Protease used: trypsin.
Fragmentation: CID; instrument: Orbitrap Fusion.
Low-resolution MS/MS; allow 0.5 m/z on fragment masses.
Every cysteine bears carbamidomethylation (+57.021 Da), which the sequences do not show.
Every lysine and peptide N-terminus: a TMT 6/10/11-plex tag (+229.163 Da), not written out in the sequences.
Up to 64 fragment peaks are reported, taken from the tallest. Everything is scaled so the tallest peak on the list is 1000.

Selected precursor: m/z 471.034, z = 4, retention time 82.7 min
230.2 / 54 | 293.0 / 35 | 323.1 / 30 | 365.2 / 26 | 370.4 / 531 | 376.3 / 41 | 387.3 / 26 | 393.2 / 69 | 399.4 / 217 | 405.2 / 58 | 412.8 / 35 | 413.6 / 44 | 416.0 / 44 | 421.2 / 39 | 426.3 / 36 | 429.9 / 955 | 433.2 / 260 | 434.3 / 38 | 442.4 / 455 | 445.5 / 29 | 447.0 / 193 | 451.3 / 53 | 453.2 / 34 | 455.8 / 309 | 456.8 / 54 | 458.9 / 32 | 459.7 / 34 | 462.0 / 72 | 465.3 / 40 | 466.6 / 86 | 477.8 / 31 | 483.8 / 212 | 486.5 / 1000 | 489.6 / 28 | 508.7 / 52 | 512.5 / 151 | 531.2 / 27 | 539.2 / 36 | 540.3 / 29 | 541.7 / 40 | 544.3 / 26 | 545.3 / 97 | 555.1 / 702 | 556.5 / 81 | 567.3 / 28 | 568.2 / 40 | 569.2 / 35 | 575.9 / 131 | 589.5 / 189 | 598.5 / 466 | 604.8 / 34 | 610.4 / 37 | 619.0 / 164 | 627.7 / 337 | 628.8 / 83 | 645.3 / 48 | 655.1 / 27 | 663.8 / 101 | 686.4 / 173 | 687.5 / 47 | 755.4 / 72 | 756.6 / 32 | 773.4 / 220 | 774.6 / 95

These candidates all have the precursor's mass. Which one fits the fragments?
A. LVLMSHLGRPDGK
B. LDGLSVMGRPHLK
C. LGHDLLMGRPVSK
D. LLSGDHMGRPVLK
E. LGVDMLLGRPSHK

Best fit: A
b and y ions matched: 20 for A, 6 for B, 1 for C, 8 for D and 5 for E.

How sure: 99%
Ions assigned: y8+++ 370.4, y1+ 376.3, y9+++ 399.4, y6++ 429.9, y2+ 433.2, y2+ 13C 434.3, b2+ 442.4, b6++ 455.8, precursor-H2O++++ 466.6, b11+++ 483.8, y7++ 486.5, b7++ 512.5, y8++ or b3+ 555.1, y9++ 598.5, b9++ 619.0, y4+ 645.3, y10++ 663.8, b4+ 686.4, b4+ 13C 687.5, b5-H2O+ 755.4, b5+ 773.4, b5+ 13C 774.6